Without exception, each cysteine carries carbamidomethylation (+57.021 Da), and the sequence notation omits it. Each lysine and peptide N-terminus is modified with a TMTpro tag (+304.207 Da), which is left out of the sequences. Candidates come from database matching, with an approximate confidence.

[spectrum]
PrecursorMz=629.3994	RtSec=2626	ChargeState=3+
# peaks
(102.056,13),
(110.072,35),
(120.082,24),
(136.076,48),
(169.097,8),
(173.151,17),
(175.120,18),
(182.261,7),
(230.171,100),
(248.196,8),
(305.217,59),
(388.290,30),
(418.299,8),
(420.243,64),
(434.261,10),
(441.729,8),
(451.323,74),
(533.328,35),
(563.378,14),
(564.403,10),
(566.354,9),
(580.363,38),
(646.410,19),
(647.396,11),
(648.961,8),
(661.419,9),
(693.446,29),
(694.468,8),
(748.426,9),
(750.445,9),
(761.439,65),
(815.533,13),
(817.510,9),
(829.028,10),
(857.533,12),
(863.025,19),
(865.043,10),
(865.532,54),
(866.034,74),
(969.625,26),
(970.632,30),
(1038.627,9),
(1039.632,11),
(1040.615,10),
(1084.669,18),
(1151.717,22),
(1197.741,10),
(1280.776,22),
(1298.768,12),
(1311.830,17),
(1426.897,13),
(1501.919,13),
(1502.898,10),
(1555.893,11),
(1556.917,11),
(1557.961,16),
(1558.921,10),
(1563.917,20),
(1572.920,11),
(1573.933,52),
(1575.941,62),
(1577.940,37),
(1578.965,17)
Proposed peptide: DLLDKLEK, firm, 99%
PTMs: only the fixed ones
Elemental formula: C67[13C]21H151N13[15N]6O24
Bonds covered: 7 of 7
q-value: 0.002
Protein's organism: Mus musculus
Precursor neutral mass: 1885.176 Da
Fragment assignments: 451.32 y1; 580.36 y2; 693.45 y3; 563.38 y4²⁺; 420.24 b1; 533.33 b2; 646.41 b3; 761.44 b4; 661.42 internal-LDK; 102.06 imm(E); 305.22 cleaved tag

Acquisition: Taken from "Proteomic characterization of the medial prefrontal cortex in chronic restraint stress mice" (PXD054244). Sample organism: Mus musculus. Digestion protease: trypsin. These spectra were measured on Orbitrap Fusion Lumos.